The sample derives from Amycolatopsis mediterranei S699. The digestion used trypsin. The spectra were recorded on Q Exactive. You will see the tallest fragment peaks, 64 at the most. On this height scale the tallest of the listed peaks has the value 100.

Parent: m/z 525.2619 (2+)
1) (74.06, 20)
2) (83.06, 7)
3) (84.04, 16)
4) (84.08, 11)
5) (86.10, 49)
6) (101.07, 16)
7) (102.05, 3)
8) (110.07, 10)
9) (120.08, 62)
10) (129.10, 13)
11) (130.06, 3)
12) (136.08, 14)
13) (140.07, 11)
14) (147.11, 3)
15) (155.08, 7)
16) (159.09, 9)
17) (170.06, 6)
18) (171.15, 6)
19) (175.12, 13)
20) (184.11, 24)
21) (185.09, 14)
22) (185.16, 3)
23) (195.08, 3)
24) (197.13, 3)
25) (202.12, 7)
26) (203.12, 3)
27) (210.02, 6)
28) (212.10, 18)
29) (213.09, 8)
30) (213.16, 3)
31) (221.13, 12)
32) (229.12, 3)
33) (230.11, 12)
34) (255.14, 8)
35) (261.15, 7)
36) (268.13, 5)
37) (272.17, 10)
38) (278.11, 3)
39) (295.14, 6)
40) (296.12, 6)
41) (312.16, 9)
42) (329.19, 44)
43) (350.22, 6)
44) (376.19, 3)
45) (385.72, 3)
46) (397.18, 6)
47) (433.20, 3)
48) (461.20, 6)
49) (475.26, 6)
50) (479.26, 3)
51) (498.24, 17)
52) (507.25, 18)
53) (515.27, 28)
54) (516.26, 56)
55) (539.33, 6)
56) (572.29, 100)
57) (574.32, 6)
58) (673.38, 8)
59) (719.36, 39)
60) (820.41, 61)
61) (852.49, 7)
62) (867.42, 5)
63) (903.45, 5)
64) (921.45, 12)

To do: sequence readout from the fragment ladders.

The neutral mass calculated from the precursor m/z 525.2619 and charge 2+ is 1048.509 Da.

The y ions, taken from the C-terminus, build up from water plus a proton (19.018):
y1 175.12: +156.10 = R
y2 272.17: +97.05 = P
y3 329.19: +57.02 = G
y4 515.27: +186.08 = W
y5 572.29: +57.02 = G
y6 719.36: +147.07 = F
y7 820.41: +101.05 = T
y8 921.45: +101.04 = T
Last y ion to MH+: 128.07 = Q

The assignment is QTTFGWGPR, and calculation gives its mass as 1048.509 Da.

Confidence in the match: 0.99
Ion assignments: 74.06 immonium T, 84.04 immonium Q-NH3, 101.07 a1, 120.08 immonium F, 155.08 internal GP, 159.09 immonium W, 175.12 y1, 202.12 a2, 212.10 b2-H2O, 213.09 b2-NH3, 230.11 b2, 255.14 y2-NH3, 272.17 y2, 312.16 y3-NH3, 329.19 y3, 461.20 b4-NH3, 498.24 y4-NH3, 515.27 y4, 516.26 prec-H2O++, 572.29 y5, 719.36 y6, 820.41 y7, 903.45 y8-H2O, 921.45 y8